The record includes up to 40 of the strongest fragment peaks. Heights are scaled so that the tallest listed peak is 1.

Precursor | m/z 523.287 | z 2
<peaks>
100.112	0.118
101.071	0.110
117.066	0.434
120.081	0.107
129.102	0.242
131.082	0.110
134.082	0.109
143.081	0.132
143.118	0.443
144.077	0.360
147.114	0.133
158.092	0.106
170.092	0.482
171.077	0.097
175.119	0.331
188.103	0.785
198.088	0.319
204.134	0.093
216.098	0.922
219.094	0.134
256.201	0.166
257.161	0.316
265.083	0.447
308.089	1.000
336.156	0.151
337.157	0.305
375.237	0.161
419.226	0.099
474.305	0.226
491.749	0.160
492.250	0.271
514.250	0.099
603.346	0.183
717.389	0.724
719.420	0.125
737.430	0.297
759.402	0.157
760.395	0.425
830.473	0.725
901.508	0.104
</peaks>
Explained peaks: 117.066 a1, 158.092 y1-NH3, 175.119 y1, 188.103 a2, 198.088 b2-H2O, 216.098 b2, 375.237 y3, 474.305 y4, 603.346 y5, 717.389 y6, 830.473 y7, 901.508 y8
Assignment: [+57.0215]-SAINEVVTR
Confidence: 85%
Chemical formula: C43H76N14O16
Theoretical neutral mass: 1044.5564 Da
Intensity explained: 43%
Bonds covered: 7 of 8
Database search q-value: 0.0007
Organism: Homo sapiens

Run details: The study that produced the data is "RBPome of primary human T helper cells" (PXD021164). Organism(s): Homo sapiens. The study maps RNA-binding proteins (the RBPome) of primary T helper cells by UV crosslinking followed by oligo-dT RNA interactome capture and orthogonal organic phase separation. This human RNA interactome capture subset compares UV-crosslinked with non-crosslinked CD4+ T cell blasts cultured under TH0 conditions from separate donors, plus one induced regulatory T cell sample. The sample: material: CD4+ T helper cells (TH0 culture); treatment: UV crosslinking; extract: oligo-dT RNA interactome capture eluate, RNase treated. Protein digestion was performed with trypsin. MS instrument: Q Exactive HF | fragmentation: HCD.